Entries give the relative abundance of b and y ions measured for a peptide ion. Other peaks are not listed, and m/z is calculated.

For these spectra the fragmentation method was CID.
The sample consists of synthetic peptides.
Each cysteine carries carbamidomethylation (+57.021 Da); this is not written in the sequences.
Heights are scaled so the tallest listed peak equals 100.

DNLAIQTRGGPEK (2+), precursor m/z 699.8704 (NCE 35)
- (230.077,29) [b2]
- (343.161,45) [b3]
- (373.208,9) [y3]
- (414.198,39) [b4]
- (430.230,4) [y4]
- (436.733,3) [y8(2+)]
- (485.259,1) [b9(2+)]
- (487.251,18) [y5]
- (493.275,19) [y9(2+)]
- (527.282,11) [b5]
- (528.793,44) [y10(2+)]
- (585.336,42) [y11(2+)]
- (626.818,4) [b12(2+)]
- (642.357,100) [y12(2+)]
- (643.352,57) [y6]
- (655.341,4) [b6]
- (744.400,54) [y7]
- (756.389,2) [b7]
- (872.458,91) [y8]
- (912.490,20) [b8]
- (969.511,8) [b9]
- (985.543,76) [y9]
- (1026.533,20) [b10]
- (1056.580,53) [y10]
- (1169.664,4) [y11]
- (1252.628,27) [b12]

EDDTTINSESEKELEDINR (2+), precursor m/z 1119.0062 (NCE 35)
- (402.246,33) [y3]
- (517.273,26) [y4]
- (562.199,3) [b5]
- (616.810,1) [y10(2+)]
- (646.315,18) [y5]
- (675.283,3) [b6]
- (724.847,3) [y12(2+)]
- (759.400,40) [y6]
- (781.868,16) [y13(2+)]
- (789.326,2) [b7]
- (838.410,10) [y14(2+)]
- (876.358,2) [b8]
- (888.442,48) [y7]
- (918.387,1) [b16(2+)]
- (939.458,100) [y16(2+)]
- (996.971,96) [y17(2+)]
- (1005.401,2) [b9]
- (1016.537,34) [y8]
- (1054.485,17) [y18(2+)]
- (1092.433,12) [b10]
- (1145.580,12) [y9]
- (1221.475,2) [b11]
- (1232.612,46) [y10]
- (1349.570,2) [b12]
- (1361.654,16) [y11]
- (1448.686,30) [y12]
- (1478.613,10) [b13]
- (1562.729,54) [y13]
- (1591.697,9) [b14]
- (1675.813,9) [y14]
- (1720.740,9) [b15]
- (1776.861,2) [y15]
- (1835.766,16) [b16]
- (1948.851,2) [b17]

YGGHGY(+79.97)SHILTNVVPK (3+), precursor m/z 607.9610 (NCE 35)
- (244.166,36) [y2]
- (329.200,1) [y6(2+)]
- (343.234,4) [y3]
- (415.172,8) [b4]
- (442.302,2) [y4]
- (470.161,36) [b8(2+)]
- (472.194,2) [b5]
- (510.814,2) [y9(2+)]
- (526.703,43) [b9(2+)]
- (554.330,19) [y10(2+)]
- (556.345,5) [y5]
- (583.245,20) [b10(2+)]
- (633.769,4) [b11(2+)]
- (657.393,18) [y6]
- (675.844,2) [y11(2+)]
- (690.790,26) [b12(2+)]
- (704.355,25) [y12(2+)]
- (715.224,2) [b6]
- (740.324,100) [b13(2+)]
- (770.477,32) [y7]
- (772.885,7) [y13(2+)]
- (789.859,95) [b14(2+)]
- (801.395,4) [y14(2+)]
- (802.256,3) [b7]
- (829.906,3) [y15(2+)]
- (838.385,3) [b15(2+)]
- (883.561,11) [y8]
- (939.315,10) [b8]
- (1052.399,4) [b9]
- (1165.483,4) [b10]

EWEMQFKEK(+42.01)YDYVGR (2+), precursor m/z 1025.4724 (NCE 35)
- (316.129,2) [b2]
- (331.209,6) [y3]
- (445.172,7) [b3]
- (494.272,93) [y4]
- (536.259,2) [y8(2+)]
- (576.212,4) [b4]
- (600.306,2) [y9(2+)]
- (609.299,26) [y5]
- (673.841,5) [y10(2+)]
- (704.271,6) [b5]
- (721.326,2) [b10(2+)]
- (737.870,7) [y11(2+)]
- (772.362,45) [y6]
- (778.840,3) [b11(2+)]
- (803.390,81) [y12(2+)]
- (851.339,12) [b6]
- (860.372,6) [b12(2+)]
- (867.911,30) [y13(2+)]
- (909.906,2) [b13(2+)]
- (942.468,68) [y7]
- (960.951,52) [y14(2+)]
- (979.434,6) [b7]
- (1071.510,100) [y8]
- (1108.477,12) [b8]
- (1199.605,71) [y9]
- (1278.582,14) [b9]
- (1346.674,74) [y10]
- (1441.646,10) [b10]
- (1474.733,15) [y11]
- (1556.673,42) [b11]
- (1605.773,8) [y12]
- (1719.736,4) [b12]
- (1734.816,1) [y13]
- (1818.804,4) [b13]
- (1875.826,1) [b14]

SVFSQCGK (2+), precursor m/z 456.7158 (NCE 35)
- (187.108,26) [b2]
- (334.176,6) [b3]
- (364.165,38) [y3]
- (421.208,3) [b4]
- (492.223,4) [y4]
- (549.267,1) [b5]
- (579.255,15) [y5]
- (709.297,2) [b6]
- (726.324,100) [y6]
- (766.319,1) [b7]

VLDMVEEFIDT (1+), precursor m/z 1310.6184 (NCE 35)
- (459.227,2) [b4]
- (558.296,2) [b5]
- (687.338,3) [b6]
- (753.330,3) [y6]
- (816.381,12) [b7]
- (852.399,2) [y7]
- (963.449,67) [b8]
- (983.439,3) [y8]
- (1076.533,100) [b9]
- (1191.560,46) [b10]

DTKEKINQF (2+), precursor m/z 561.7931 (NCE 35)
- (166.086,1) [y1]
- (217.082,2) [b2]
- (294.145,3) [y2]
- (345.177,2) [b3]
- (408.188,4) [y3]
- (415.224,2) [b7(2+)]
- (453.756,25) [y7(2+)]
- (474.219,6) [b4]
- (479.254,13) [b8(2+)]
- (504.280,100) [y8(2+)]
- (521.272,4) [y4]
- (602.314,3) [b5]
- (649.367,8) [y5]
- (715.398,8) [b6]
- (778.409,19) [y6]
- (829.441,5) [b7]
- (906.504,4) [y7]
- (957.500,2) [b8]

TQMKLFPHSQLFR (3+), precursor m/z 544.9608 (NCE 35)
- (175.119,4) [y1]
- (230.114,21) [b2]
- (245.128,1) [b4(2+)]
- (322.187,3) [y2]
- (361.154,6) [b3]
- (394.214,12) [y6(2+)]
- (423.731,1) [b7(2+)]
- (435.271,7) [y3]
- (442.741,22) [y7(2+)]
- (489.249,5) [b4]
- (492.260,15) [b8(2+)]
- (516.275,27) [y8(2+)]
- (535.776,25) [b9(2+)]
- (563.330,11) [y4]
- (572.817,8) [y9(2+)]
- (599.805,3) [b10(2+)]
- (602.333,6) [b5]
- (636.864,34) [y10(2+)]
- (650.362,47) [y5]
- (656.348,5) [b11(2+)]
- (702.384,100) [y11(2+)]
- (729.882,3) [b12(2+)]
- (749.401,10) [b6]
- (766.414,2) [y12(2+)]
- (787.421,9) [y6]
- (846.454,3) [b7]
- (884.474,20) [y7]
- (1031.542,6) [y8]
- (1144.626,3) [y9]

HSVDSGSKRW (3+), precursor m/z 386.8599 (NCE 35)
- (225.098,3) [b2]
- (288.666,2) [y4(2+)]
- (317.177,2) [y5(2+)]
- (360.693,100) [y6(2+)]
- (361.198,35) [y2]
- (418.206,1) [y7(2+)]
- (439.194,38) [b4]
- (467.741,4) [y8(2+)]
- (477.741,4) [b9(2+)]
- (489.293,1) [y3]
- (511.257,16) [y9(2+)]

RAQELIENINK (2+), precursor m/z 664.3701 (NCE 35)
- (228.146,6) [b2]
- (261.156,36) [y2]
- (299.669,1) [b5(2+)]
- (356.204,7) [b3]
- (374.240,10) [y3]
- (420.732,2) [b7(2+)]
- (477.754,9) [b8(2+)]
- (485.247,26) [b4]
- (486.772,5) [y8(2+)]
- (488.283,46) [y4]
- (534.296,14) [b9(2+)]
- (591.317,1) [b10(2+)]
- (598.331,40) [b5]
- (617.325,24) [y5]
- (711.415,87) [b6]
- (730.409,11) [y6]
- (840.457,92) [b7]
- (843.493,14) [y7]
- (954.500,72) [b8]
- (972.536,4) [y8]
- (1067.584,100) [b9]
- (1100.595,2) [y9]
- (1171.632,4) [y10]
- (1181.627,45) [b10]